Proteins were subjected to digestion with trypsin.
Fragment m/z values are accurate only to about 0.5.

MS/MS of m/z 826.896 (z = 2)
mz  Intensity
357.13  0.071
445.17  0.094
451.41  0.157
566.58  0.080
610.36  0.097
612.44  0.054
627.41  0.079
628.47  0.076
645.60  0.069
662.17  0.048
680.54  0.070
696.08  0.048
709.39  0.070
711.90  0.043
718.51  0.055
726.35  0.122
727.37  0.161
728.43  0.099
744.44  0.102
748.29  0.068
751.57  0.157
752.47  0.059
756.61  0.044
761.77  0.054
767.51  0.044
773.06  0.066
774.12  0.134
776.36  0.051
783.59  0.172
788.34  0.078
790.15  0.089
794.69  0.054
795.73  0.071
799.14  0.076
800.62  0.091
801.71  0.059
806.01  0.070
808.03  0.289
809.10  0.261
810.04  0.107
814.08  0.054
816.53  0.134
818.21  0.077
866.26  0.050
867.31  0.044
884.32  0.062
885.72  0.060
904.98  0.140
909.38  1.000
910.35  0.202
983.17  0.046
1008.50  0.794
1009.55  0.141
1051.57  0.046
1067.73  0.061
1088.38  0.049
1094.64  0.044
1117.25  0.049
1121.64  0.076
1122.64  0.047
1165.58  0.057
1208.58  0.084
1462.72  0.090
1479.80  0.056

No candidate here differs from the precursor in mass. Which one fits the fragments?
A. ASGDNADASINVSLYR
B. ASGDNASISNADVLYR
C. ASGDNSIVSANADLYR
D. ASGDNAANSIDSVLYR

ASGDNSIVSANADLYR, option C. Matched b and y fragment ions: 6 for A, 5 for B, 12 for C and 7 for D.

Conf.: high
Ions assigned: 451.41 (y3); 566.58 (y4); 751.57 (y6); 909.38 (y8); 1008.50 (y9); 1121.64 (y10); 1208.58 (y11); 445.17 (b5); 744.44 (b8); 627.41 (b7-18); 726.35 (b8-18); 727.37 (b8-17); 884.32 (b10-18); 728.43 (b8-17 13C); 752.47 (y6 13C); 910.35 (y8 13C); 1009.55 (y9 13C); 1122.64 (y10 13C)